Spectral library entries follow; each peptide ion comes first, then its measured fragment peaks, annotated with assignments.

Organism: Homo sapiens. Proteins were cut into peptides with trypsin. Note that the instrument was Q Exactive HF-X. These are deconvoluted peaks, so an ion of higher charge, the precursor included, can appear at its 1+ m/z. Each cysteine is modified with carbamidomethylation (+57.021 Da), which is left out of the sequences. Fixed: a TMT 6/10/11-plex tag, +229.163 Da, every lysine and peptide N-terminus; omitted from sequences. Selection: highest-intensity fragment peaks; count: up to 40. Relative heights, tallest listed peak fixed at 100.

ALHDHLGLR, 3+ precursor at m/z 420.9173
110.072(100%) [imm. H]; 148.990(61%); 207.032(47%); 230.171(45%) [whole tag]
150.986(40%); 414.293(38%) [b2]; 175.119(36%) [y1]; 301.208(30%) [b1]
666.379(27%) [b4]; 458.310(27%) [y4]; 345.225(26%) [y3]; 595.369(22%) [y5]
189.021(14%); 253.094(13%) [int(HD)]; 168.996(12%); 551.352(12%) [b3]
158.093(11%) [y1-NH3]; 523.357(11%) [a3]; 367.230(10%); 775.443(10%)
386.297(10%) [a2]; 458.283(8%); 376.277(8%); 205.016(8%)
251.151(7%) [int(LH)]; 223.156(7%) [int(LH-CO)]; 402.223(7%) [b5²⁺]; 1103.744(7%)
757.433(6%); 273.213(6%) [a1]; 225.099(6%) [int(HD-CO)]; 136.076(6%)
289.162(5%); 261.993(5%); 362.977(5%); 102.055(5%)
112.087(5%) [imm. R-NH3]; 120.081(4%); 248.181(4%); 710.397(4%) [y6]
Chance of being right: 99%

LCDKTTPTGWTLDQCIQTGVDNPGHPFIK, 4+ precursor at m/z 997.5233
733.483(100%) [y4]; 230.171(62%) [whole tag]; 110.072(50%) [imm. H]; 376.277(32%) [y1]
1948.030(25%) [b13]; 1159.692(23%); 930.446(22%); 1024.618(21%) [y7]
873.423(18%); 1177.669(18%) [b6]; 519.254(17%); 1618.870(16%) [b10]
489.361(16%) [y2]; 175.119(15%); 159.092(15%) [imm. W]; 1719.918(14%) [b11]
947.611(14%); 618.313(13%) [b3]; 705.334(13%); 292.141(12%) [int(PGH)]
1403.761(12%); 1031.493(12%); 800.542(12%); 1432.791(12%) [b9]
2236.120(11%) [b15]; 1590.875(11%) [a10]; 1532.804(11%); 448.216(11%)
919.615(11%); 264.146(11%); 852.532(10%); 2076.090(9%) [b14]
636.430(9%) [y3]; 2359.297(9%); 101.071(8%) [imm. Q]; 173.150(8%)
2145.112(8%); 344.214(8%); 1701.909(7%) [b11-H2O]; 870.543(7%) [y5]
Chance of being right: 99%

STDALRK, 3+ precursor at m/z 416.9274
230.171(100%) [whole tag]; 533.279(55%) [b3]; 1091.644(48%); 716.500(48%) [y4]
1248.771(47%) [prec]; 891.513(44%); 376.277(33%) [y1]; 1091.714(25%)
604.316(21%) [b4]; 1248.840(21%); 175.120(20%); 1094.652(19%)
515.352(18%) [y2-NH3]; 1094.724(16%); 110.072(11%); 441.304(10%)
1076.629(9%); 1019.608(9%); 824.485(8%); 214.444(7%)
102.055(7%); 469.299(7%); 1073.620(7%); 158.093(6%)
628.436(6%) [y3-NH3]; 359.241(6%); 317.203(5%) [b1]; 313.245(5%)
157.126(5%); 136.076(5%); 559.373(5%); 188.160(5%)
934.516(5%); 115.087(5%); 463.309(4%); 461.295(4%)
186.154(4%); 112.087(4%) [imm. R-NH3]; 157.134(4%); 695.442(4%)
Chance of being right: 90%